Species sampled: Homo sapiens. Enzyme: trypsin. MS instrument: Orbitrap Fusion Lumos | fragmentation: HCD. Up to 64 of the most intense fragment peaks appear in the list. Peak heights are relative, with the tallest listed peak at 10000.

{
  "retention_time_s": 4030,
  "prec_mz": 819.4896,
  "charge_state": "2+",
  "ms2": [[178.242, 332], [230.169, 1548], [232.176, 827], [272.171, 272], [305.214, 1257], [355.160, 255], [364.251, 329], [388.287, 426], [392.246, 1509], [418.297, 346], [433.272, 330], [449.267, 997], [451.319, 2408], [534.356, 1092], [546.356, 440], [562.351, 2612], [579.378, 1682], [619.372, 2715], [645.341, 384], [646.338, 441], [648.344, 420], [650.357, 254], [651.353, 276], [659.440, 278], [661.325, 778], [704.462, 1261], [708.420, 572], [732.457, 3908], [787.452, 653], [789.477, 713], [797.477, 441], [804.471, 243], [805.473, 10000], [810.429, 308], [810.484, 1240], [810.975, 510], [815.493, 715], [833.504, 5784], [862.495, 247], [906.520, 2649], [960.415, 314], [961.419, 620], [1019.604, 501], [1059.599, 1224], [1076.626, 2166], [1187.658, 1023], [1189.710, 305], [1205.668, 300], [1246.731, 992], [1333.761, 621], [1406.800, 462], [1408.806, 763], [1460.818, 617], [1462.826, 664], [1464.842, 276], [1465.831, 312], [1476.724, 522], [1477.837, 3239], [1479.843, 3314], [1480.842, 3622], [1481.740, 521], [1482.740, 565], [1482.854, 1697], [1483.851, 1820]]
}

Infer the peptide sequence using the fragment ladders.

The neutral mass of the precursor (m/z 819.4896, 2+) is 1636.965 Da.

The y series goes from the C-terminus, and its starting value is water plus a proton (19.018):
y1 451.319: +432.301 = K(+304.21)
y2 579.378: +128.059 = Q
y3 708.420: +129.042 = E
y4 805.473: +97.053 = P
y5 906.520: +101.047 = T
y6 1019.604: +113.084 = L/I
y7 1076.626: +57.022 = G
y8 1189.710: +113.084 = L/I
y9 1246.731: +57.021 = G
Step from the final y ion to the whole peptide (MH+): 391.24 = S with the terminal +304.21

b ions, from the N-terminus, starting at a proton (1.007):
b1 392.246: +391.239 = S with the terminal +304.21
b2 449.267: +57.021 = G
b3 562.351: +113.084 = L/I
b4 619.372: +57.021 = G
b5 732.457: +113.085 = L/I
b6 833.504: +101.047 = T
b8 1059.599: +226.095 = a gap that fits E + P (order open)
b9 1187.658: +128.059 = Q
The gap from the last b ion to the whole peptide (MH+, less water) is 432.30, which corresponds to K(+304.21)

The peptide matched here is [TMTpro]-SGLGLTPEQK[TMTpro]; its mass is calculated as 1636.965 Da. Telling L from I takes more than these masses.

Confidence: confident
Annotated peaks: 451.319 [y1] | 579.378 [y2] | 708.420 [y3] | 805.473 [y4] | 906.520 [y5] | 1019.604 [y6] | 1076.626 [y7] | 1189.710 [y8] | 1246.731 [y9] | 392.246 [b1] | 449.267 [b2] | 562.351 [b3] | 619.372 [b4] | 732.457 [b5] | 833.504 [b6] | 1059.599 [b8] | 1187.658 [b9] | 815.493 [b6-H2O] | 364.251 [a1] | 534.356 [a3] | 704.462 [a5] | 810.484 [parent-H2O++] | 810.975 [parent-NH3++] | 355.160 [PEQ internal] | 305.214 [cleaved tag]